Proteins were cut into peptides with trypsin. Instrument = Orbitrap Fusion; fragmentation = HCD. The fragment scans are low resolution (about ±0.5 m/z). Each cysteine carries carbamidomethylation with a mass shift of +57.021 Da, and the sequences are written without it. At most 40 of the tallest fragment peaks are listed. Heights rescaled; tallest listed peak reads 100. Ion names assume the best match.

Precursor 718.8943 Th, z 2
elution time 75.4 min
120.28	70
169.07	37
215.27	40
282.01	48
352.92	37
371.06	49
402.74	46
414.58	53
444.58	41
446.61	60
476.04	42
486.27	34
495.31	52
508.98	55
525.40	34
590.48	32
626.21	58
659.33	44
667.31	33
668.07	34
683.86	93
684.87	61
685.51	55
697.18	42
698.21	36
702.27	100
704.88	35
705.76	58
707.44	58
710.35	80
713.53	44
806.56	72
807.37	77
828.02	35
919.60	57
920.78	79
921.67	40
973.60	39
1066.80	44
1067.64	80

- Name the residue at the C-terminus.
  K, that is, lysine.

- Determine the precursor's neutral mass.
  Multiplying (m/z − 1.00728) by 2 gives a neutral mass of 1435.774 Da.

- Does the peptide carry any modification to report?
  No modifications to list.

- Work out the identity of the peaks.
  659.33: y6; 806.56: y7; 919.60: y8; 1066.80: y9; 169.07: b2; 710.35: precursor-H2O++; 120.28: imm. F

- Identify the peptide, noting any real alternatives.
  1. APTTFIFNVEVAK: confident

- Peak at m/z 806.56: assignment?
  m/z 806.56: y7, the last 7 residues (FNVEVAK), charge 1+.